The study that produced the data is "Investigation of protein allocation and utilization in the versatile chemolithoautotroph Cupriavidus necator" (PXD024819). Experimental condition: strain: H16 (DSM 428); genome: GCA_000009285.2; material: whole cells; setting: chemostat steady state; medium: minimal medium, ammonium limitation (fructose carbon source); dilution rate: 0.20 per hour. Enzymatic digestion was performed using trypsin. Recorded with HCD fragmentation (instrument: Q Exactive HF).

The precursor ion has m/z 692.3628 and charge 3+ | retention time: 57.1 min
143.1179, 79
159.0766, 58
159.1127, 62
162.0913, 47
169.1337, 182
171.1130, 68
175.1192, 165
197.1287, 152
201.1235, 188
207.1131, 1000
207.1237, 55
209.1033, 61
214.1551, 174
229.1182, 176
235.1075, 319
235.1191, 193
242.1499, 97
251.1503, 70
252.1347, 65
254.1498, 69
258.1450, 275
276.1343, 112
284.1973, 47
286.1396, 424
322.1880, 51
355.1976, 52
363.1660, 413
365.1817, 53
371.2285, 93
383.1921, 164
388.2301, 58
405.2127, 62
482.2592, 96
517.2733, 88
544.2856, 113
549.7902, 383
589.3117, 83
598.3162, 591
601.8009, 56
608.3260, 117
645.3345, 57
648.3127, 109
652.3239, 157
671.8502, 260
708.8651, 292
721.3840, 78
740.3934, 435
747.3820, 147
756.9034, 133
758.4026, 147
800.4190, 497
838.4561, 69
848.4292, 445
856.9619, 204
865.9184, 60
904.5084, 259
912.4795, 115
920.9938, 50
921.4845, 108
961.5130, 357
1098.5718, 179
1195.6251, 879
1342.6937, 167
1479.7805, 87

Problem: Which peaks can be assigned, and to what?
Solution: y1 +R at 175.1192, y3 +NV at 388.2301, y4 +E at 517.2733, y5 +M at 648.3127, y6 +V at 747.3820, y7 +T at 848.4292, y8 +L at 961.5130, y9 +H at 1098.5718, y9(2+) at 549.7902, y10 +P at 1195.6251, y10(2+) at 598.3162, y11 +F at 1342.6937, y11(2+) at 671.8502, y12(2+) +V at 721.3840, y13(2+) +A at 756.9034, y14(2+) +S at 800.4190, y15(2+) +I at 856.9619, y16(2+) +Q at 920.9938, b2 +SF at 235.1075, b3 +Q at 363.1660, y10-H2O(2+) at 589.3117, y16-NH3(2+) at 912.4795, a2 at 207.1131, int(AV-CO) at 143.1179, int(SA) at 159.0766, int(AV) at 171.1130, int(IS) at 201.1235, int(PH-CO) at 207.1237, int(QI-CO) at 214.1551, int(PH) at 235.1191, int(QI) at 242.1499, int(HL) at 251.1503, int(SAV) at 258.1450, int(FQ) at 276.1343, int(ISAV) at 371.2285, int(SAVF) at 405.2127

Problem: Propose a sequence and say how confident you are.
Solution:
1. SFQISAVFPHLTVMENVR: near certain, 99%

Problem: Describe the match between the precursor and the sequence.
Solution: Against the calculated m/z of 692.3629, the error is -0.2 ppm.